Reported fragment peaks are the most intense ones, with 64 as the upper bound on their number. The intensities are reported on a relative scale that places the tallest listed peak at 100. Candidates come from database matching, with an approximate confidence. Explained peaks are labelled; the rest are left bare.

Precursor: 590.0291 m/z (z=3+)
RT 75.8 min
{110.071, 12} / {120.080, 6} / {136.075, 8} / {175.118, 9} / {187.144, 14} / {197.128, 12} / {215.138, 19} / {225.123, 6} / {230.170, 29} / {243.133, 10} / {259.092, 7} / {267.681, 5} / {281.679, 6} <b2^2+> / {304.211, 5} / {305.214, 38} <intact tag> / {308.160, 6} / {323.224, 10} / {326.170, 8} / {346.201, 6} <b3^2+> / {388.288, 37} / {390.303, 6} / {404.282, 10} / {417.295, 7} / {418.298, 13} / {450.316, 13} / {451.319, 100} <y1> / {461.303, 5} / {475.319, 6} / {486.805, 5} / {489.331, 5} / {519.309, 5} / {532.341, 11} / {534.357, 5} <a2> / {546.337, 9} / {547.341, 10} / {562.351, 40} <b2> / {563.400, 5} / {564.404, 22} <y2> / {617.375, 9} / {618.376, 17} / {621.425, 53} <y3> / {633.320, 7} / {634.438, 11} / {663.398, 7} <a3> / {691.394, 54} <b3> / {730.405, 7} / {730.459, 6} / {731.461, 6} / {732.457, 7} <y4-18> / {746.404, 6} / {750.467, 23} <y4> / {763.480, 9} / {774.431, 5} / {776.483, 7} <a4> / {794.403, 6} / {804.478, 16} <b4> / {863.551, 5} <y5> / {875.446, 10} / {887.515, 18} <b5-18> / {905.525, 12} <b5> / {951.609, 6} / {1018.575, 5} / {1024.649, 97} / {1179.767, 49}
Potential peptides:
#1 K[TMTpro]EELTLEGIK[TMTpro] (98%)
Modified residues: a TMTpro tag on K1 and a TMTpro tag on K10
Molecular formula: C67[13C]14H140N14[15N]4O24
Monoisotopic mass: 1767.0639 Da
Precursor error: +0.9 ppm
Source protein: Eukaryotic initiation factor 4A-II (Eif4a2, P10630)
Species: Mus musculus
Precursor neutral mass: 1767.065 Da

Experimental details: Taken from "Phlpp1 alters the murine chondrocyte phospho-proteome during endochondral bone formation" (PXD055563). Material from Mus musculus was analysed. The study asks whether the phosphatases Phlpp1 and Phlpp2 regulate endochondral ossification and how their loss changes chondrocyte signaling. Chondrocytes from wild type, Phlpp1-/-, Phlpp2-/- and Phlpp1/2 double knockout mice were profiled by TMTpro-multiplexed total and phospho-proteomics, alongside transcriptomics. Sample conditions: material: chondrocytes; extract: total protein (unenriched); fraction: 12. Digestion enzyme: trypsin. MS/MS acquired on Orbitrap Fusion Lumos.